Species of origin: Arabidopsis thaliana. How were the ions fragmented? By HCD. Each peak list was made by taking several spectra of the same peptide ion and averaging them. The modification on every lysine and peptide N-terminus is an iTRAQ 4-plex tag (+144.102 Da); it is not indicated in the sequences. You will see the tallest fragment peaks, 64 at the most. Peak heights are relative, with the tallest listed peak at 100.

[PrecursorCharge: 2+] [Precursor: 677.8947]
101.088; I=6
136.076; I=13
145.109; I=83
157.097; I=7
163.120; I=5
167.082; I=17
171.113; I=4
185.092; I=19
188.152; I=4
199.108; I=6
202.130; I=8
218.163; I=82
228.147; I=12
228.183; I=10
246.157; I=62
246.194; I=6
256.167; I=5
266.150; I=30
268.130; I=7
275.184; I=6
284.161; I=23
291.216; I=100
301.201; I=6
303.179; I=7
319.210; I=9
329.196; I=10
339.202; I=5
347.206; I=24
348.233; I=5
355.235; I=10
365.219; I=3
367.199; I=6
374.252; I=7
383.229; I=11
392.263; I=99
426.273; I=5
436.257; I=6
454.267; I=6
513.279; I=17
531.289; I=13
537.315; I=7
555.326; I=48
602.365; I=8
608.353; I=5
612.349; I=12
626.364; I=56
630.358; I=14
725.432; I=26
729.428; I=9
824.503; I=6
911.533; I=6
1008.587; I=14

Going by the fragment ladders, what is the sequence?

The precursor appears at m/z 677.8947 with charge 2+; its neutral mass is 1353.775 Da.

y ladder, starting at 19.018 for water plus a proton, read from the C-terminus:
y1 291.216: +272.198 = K(+144.10)
y2 392.263: +101.047 = T
y3 555.326: +163.063 = Y
y4 626.364: +71.038 = A
y5 725.432: +99.068 = V
y6 824.503: +99.071 = V
y7 911.533: +87.030 = S
y8 1008.587: +97.054 = P
Between the last y ion and the whole peptide (MH+): 346.20 = possibly A + M, or C + V, or T + T, after taking off the terminal +144.10 (order not shown)

b ladder as read from the N-terminus, with a proton (1.007) as the base:
b1 246.157: +245.150 = T with the terminal +144.10
b2 347.206: +101.049 = T
b4 531.289: +184.083 = possibly P + S (order not shown)
b5 630.358: +99.069 = V
b6 729.428: +99.070 = V

The sequence assigned to this spectrum is TTPSVVAYTK, and its computed mass is 1353.775 Da.

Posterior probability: 99%
Fragment annotation: Imm-Y = 136.076 | whole tag = 145.109 | int PS-CO = 157.097 | int PS-H2O = 167.082 | int VA = 171.113 | int PS = 185.092 | int TP = 199.108 | a1+ = 218.163 | b1+ = 246.157 | int PSV-H2O = 266.150 | int PSV = 284.161 | y1+ = 291.216 | a2+ = 319.210 | b2-H2O+ = 329.196 | b2+ = 347.206 | y2-H2O+ = 374.252 | int PSVV = 383.229 | y2+ = 392.263 | int PSVVA = 454.267 | b4-H2O+ = 513.279 | b4+ = 531.289 | y3-H2O+ = 537.315 | y3+ = 555.326 | a5+ = 602.365 | y4-H2O+ = 608.353 | b5-H2O+ = 612.349 | y4+ = 626.364 | b5+ = 630.358 | y5+ = 725.432 | b6+ = 729.428 | y6+ = 824.503 | y7+ = 911.533 | y8+ = 1008.587